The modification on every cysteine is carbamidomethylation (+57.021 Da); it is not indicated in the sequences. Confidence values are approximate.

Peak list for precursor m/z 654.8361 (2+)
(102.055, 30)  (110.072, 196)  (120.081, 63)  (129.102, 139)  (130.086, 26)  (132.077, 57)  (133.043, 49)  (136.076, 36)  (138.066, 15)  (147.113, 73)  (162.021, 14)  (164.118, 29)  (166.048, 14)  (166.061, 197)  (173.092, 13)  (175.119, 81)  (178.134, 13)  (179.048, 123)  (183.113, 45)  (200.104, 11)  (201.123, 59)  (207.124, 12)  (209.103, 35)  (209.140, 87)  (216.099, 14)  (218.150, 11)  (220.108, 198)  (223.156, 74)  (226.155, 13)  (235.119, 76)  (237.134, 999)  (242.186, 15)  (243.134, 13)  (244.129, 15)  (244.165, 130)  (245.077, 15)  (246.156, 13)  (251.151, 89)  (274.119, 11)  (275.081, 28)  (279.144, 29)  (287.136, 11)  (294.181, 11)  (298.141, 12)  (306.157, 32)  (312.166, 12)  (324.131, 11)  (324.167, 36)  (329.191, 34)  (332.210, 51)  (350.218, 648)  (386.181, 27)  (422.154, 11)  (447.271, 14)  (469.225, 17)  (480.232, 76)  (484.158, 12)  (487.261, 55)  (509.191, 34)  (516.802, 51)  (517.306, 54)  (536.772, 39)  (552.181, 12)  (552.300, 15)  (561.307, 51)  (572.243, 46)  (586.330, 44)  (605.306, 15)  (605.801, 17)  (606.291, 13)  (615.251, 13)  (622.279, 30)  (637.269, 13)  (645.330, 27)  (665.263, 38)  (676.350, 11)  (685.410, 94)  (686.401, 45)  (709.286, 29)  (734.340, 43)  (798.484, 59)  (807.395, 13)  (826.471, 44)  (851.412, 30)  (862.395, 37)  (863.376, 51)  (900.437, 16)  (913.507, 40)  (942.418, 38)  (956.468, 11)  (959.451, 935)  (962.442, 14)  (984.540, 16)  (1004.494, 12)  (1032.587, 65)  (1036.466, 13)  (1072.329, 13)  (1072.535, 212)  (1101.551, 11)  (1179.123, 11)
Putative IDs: {"VHLPQGAHYMR": "very high, 99%"}
Modifications: none
Theoretical neutral mass: 1307.6557 Da
Error: +1.5 ppm
Source protein: Integrin alpha-IIb (ITGA2B, P08514)
Species: Homo sapiens
Neutral mass: 1307.658 Da
Ion assignments: 110.072 [imm. H], 136.076 [imm. Y], 175.119 [y1], 209.103 [internal AH], 209.140 [a2], 223.156 [internal HL-CO], 237.134 [b2], 251.151 [internal HL], 306.157 [y2], 332.210 [b3-H2O], 350.218 [b3], 447.271 [b4], 469.225 [y3], 480.232 [y8²⁺], 536.772 [y9²⁺], 605.306 [y10²⁺], 734.340 [y6], 862.395 [y7], 942.418 [y8-NH3], 959.451 [y8], 1072.535 [y9]
Another precursor seems to contribute: NCPHIVVGTPGR [z=2] - 275.081 [b2], 329.191 [y3], 487.261 [y5], 509.191 [b4], 586.330 [y6], 622.279 [b5], 798.484 [y8]

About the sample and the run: The specimen is from Homo sapiens. Recorded for this sample: material: peripheral blood mononuclear cell nuclear extract; treatment: none (nuclear proteome); extract: nuclear extract, FASP digest; method: label-free, UPS2 spike-in. The data were collected using HCD fragmentation.